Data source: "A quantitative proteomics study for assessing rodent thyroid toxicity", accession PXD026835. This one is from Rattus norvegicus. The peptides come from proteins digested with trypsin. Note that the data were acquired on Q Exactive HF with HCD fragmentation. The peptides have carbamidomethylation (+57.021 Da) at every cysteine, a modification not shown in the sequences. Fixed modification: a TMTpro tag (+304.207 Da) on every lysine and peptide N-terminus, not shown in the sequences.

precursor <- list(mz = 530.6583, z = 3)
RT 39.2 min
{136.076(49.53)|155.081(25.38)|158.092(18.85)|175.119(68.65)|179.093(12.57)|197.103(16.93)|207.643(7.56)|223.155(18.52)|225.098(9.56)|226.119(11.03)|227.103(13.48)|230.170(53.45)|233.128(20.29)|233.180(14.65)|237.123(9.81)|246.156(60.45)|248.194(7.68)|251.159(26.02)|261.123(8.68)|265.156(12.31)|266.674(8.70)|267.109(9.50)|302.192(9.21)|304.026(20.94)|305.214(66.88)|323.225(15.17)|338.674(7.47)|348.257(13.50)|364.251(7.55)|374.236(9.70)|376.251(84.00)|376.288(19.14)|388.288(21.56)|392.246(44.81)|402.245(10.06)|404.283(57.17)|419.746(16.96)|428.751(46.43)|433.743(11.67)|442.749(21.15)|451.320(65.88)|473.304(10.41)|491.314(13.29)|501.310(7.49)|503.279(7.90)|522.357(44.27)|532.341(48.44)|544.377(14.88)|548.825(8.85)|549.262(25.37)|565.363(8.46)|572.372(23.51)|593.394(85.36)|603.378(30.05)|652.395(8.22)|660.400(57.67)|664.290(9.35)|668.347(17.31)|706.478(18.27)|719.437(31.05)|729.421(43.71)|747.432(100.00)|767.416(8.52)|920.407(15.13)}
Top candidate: VQAGSHIAAK, very high
PTMs: only the fixed ones
Elemental formula: C58[13C]14H122N16[15N]4O19
Calculated monoisotopic mass: 1588.9546 Da
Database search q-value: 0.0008
From protein: Catalase (Cat, P04762)
Species: Rattus norvegicus
Observed mass: 1588.953 Da
Termini: one end was not made by the enzyme
Stretches of unproven order: none
Fragment matches: [(305.214, "whole tag"), (376.288, "a1"), (404.283, "b1"), (433.743, "b6-H2O 2+"), (442.749, "b6 2+"), (451.320, "y1"), (522.357, "y2"), (532.341, "b2"), (593.394, "y3"), (603.378, "b3"), (660.400, "b4"), (706.478, "y4"), (719.437, "a5"), (729.421, "b5-H2O"), (747.432, "b5")]